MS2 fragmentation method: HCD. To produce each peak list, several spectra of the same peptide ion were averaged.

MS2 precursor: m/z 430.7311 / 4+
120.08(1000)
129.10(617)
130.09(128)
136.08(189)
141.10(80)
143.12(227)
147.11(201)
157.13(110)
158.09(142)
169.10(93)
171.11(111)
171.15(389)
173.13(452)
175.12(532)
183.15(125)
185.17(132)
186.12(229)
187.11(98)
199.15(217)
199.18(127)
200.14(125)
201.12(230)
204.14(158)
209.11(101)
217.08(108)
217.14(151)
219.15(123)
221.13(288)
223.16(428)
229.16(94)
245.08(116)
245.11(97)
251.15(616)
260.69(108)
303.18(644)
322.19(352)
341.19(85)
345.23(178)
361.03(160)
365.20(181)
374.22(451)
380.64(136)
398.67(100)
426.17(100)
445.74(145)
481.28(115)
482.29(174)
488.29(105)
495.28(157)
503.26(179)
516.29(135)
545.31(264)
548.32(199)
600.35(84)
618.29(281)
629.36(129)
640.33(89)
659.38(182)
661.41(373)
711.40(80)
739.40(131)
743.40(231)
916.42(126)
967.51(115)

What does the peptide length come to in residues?
16 amino acid residues.

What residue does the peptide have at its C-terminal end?
R (arginine).

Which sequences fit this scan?
HLPDKAIDVIDEAGAR
Probability: 99%
Other contenders: n/a

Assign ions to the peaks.
ion	m/z
y1	175.12
y3	303.18
y4	374.22
y5	503.26
y6	618.29
b2	251.15
b8(2+)	445.74
b9(2+)	495.28
y1-NH3	158.09
a2	223.16
int. PDK	341.19
int. PDKAID	640.33

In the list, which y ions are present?
y1, y3, y4, y5 and y6.

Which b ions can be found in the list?
b2, b8 and b9.

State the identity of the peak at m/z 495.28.
It is b9(2+) at m/z 495.28: the first 9 residues (HLPDKAIDV), charge 2+.

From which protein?
ATP-dependent Clp protease ATP-binding subunit ClpA (clpA, P0ABH9), residues 393 to 408.